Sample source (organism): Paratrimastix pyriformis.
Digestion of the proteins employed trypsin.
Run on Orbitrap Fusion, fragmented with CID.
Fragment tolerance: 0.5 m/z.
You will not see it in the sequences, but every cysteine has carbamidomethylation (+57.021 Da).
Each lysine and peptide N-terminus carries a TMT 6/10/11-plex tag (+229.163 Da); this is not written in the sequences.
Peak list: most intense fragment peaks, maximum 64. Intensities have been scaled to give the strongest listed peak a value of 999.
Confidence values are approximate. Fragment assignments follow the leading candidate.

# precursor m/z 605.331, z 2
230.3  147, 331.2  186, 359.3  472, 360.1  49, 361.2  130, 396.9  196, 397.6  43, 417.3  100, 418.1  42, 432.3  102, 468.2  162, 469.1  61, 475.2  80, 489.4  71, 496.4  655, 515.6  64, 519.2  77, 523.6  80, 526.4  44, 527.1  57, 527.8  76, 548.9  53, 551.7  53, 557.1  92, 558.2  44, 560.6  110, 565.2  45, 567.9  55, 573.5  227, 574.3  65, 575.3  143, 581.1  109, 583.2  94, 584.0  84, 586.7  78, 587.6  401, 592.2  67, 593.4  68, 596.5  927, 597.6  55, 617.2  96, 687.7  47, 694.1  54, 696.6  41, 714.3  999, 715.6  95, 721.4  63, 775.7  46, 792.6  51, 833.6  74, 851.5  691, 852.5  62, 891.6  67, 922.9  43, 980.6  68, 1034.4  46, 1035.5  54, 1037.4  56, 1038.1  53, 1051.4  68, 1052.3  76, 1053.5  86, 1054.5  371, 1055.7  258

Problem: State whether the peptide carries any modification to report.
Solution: No, there is none to report.

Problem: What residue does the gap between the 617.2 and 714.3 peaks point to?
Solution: Subtraction gives 97.1, which matches the residue mass of proline (P) (97.1).

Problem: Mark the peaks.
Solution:
331.2	a1
359.3	b1
360.1	b1 isotope
361.2	b5^2+
396.9	b6^2+
417.3	y9-18^2+
468.2	a2
489.4	y5
496.4	b2
575.3	b3-18
593.4	b3
596.5	p-18^2+
617.2	y7
714.3	y8
721.4	b5
792.6	b6
833.6	y9-18
851.5	y9
852.5	y9 isotope
891.6	b7
1035.5	b9

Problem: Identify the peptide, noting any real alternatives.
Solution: EHPGAAVGSR (0.99)

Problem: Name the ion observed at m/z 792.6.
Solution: m/z 792.6 = b6; the first 6 residues (EHPGAA), charge 1+.

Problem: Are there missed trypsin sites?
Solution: It has none.

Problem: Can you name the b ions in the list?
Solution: b1, b2, b3, b5, b6, b7 and b9.

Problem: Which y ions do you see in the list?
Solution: y5, y7, y8 and y9.